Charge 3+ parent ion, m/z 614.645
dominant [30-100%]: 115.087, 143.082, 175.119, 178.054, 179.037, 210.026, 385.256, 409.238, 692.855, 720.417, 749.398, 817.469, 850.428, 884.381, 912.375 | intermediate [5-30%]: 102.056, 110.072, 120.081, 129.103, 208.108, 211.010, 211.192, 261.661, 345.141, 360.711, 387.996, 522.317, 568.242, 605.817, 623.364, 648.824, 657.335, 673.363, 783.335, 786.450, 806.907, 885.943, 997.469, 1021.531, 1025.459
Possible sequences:
- AASDIAMTELPPTHPIR plus a sodium ion in place of a proton (+21.982 Da), site not determined | 90%
Source protein: 14-3-3 protein epsilon (YWHAE, P62258) | Observed mass: 1840.913 Da
Peaks accounted for:
110.072,Imm-H
115.087,a2
143.082,b2
175.119,y1
261.661,y4^2
345.141,b4
360.711,y6^2
385.256,y3
409.238,y7^2
522.317,y4
623.364,y5
648.824,y11-NH3^2
657.335,y11^2
692.855,y12^2
720.417,y6
749.398,y13^2
806.907,y14^2
817.469,y7
850.428,y15^2
884.381,a9
885.943,y16^2
912.375,b9
997.469,a10
1025.459,b10

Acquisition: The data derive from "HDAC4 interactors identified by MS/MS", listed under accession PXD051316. Origin (species): Homo sapiens. Peptides were generated by digestion with trypsin. Spectra were acquired by HCD fragmentation.